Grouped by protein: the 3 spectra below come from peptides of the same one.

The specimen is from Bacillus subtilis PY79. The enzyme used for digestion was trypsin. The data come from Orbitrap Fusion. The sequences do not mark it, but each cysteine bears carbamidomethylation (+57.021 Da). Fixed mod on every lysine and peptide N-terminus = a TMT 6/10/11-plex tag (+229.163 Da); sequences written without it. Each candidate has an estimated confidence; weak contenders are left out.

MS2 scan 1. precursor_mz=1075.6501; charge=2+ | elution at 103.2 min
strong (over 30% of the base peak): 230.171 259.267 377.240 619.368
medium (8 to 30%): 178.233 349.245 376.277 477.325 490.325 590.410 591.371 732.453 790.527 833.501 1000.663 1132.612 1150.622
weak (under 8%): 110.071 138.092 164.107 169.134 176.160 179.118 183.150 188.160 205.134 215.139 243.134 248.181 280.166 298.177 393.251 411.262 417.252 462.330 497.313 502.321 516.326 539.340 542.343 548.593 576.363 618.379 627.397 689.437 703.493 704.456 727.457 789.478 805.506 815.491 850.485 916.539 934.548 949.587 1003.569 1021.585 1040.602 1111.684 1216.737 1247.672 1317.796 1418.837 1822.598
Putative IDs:
1) FIELTTSEPISILTK, 90%
Fragment ions: 376.277 y1; 477.325 y2; 590.410 y3; 703.493 y4; 790.527 y5; 1000.663 y7; 1216.737 y9; 1317.796 y10; 1418.837 y11; 377.240 b1; 490.325 b2; 619.368 b3; 732.453 b4; 833.501 b5; 934.548 b6; 1021.585 b7; 1150.622 b8; 1247.672 b9; 815.491 b5-H2O; 916.539 b6-H2O; 1003.569 b7-H2O; 1132.612 b8-H2O; 349.245 a1; 462.330 a2; 591.371 a3; 704.456 a4; 805.506 a5; 215.139 int(LT); 243.134 int(IE); 280.166 int(PIS-H2O); 298.177 int(PIS); 411.262 int(PISI); 230.171 whole tag

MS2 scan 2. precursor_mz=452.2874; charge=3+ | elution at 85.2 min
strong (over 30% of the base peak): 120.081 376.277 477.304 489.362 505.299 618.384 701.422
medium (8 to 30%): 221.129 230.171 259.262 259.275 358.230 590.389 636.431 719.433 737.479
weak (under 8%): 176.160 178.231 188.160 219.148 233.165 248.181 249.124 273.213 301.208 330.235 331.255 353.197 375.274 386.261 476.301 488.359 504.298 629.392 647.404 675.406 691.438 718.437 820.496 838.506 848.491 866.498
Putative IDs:
1) AGFITFLK, 99%
Fragment ions: 376.277 y1; 489.362 y2; 636.431 y3; 737.479 y4; 301.208 b1; 358.230 b2; 505.299 b3; 618.384 b4; 719.433 b5; 866.498 b6; 701.422 b5-H2O; 848.491 b6-H2O; 273.213 a1; 330.235 a2; 477.304 a3; 590.389 a4; 691.438 a5; 838.506 a6; 221.129 int(TF-CO); 249.124 int(TF); 120.081 F immonium; 230.171 whole tag

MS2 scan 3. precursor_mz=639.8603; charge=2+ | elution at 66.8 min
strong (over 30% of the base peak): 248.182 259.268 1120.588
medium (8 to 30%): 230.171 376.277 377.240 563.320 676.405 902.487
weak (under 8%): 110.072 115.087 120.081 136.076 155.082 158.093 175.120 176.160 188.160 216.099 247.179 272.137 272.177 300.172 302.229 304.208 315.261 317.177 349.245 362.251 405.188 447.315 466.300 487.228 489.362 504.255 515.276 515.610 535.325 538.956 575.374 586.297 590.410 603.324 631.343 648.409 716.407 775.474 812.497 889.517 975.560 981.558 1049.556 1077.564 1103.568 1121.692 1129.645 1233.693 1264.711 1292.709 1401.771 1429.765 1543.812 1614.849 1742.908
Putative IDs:
1) FWLVNTNR, 99%
Fragment ions: 175.120 y1; 504.255 y4; 603.324 y5; 716.407 y6; 902.487 y7; 377.240 b1; 563.320 b2; 676.405 b3; 775.474 b4; 889.517 b5; 158.093 y1-NH3; 272.137 y2-NH3; 487.228 y4-NH3; 586.297 y5-NH3; 349.245 a1; 535.325 a2; 648.409 a3; 120.081 F immonium; 230.171 whole tag

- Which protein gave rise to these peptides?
  D-alanyl-D-alanine carboxypeptidase DacF (dacF, P38422).

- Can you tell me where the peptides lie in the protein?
  FWLVNTNR (211-218), FIELTTSEPISILTK (304-318), AGFITFLK (372-379).

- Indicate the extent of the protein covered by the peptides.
  The peptides cover 31 of the 389 residues, i.e. 8%.